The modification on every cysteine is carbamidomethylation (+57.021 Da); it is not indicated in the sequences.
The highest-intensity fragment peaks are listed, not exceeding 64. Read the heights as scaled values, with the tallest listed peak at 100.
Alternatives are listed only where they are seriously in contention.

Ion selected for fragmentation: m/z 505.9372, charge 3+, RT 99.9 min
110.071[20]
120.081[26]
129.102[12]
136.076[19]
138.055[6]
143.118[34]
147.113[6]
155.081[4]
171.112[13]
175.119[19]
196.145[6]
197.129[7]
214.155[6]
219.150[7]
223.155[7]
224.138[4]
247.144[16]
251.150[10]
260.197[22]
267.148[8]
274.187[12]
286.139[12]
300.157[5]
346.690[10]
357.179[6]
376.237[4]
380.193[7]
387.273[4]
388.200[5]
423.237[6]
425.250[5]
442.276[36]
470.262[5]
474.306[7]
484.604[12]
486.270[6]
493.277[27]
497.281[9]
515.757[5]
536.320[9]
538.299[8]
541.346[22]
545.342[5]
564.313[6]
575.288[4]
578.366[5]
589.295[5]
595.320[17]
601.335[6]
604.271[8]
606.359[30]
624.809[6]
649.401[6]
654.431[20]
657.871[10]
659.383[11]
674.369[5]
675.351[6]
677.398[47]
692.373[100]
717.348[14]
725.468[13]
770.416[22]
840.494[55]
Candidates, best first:
#1 HLELLAM[Oxidation]PGSLYR (firm, 99%)
Molecular formula: C68H110N18O19S
Calculated monoisotopic mass: 1514.7915 Da
Backbone bonds with an ion: 9 of 12
Taxon: Saccharomyces cerevisiae
Interpreted peaks: 692.373 is y6, 677.398 is b6, 606.359 is b5, 493.277 is b4, 110.071 is imm H, 136.076 is imm Y, 175.119 is y1, 595.320 is y5, 247.144 is b4++, 484.604 is parent-CH4SO+++, 659.383 is b6-H2O, 346.690 is y6++, 251.150 is b2, 538.299 is y4, 223.155 is a2, 380.193 is b3, 649.401 is a6, 675.351 is y6-NH3, 674.369 is y6-H2O, 578.366 is a5, 155.081 is internal-PG

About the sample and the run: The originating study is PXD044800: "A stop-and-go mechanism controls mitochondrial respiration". The sample was sourced from Saccharomyces cerevisiae. Recorded for this sample: material: mitochondria. The sample was digested using trypsin. Instrument: Orbitrap Exploris 480.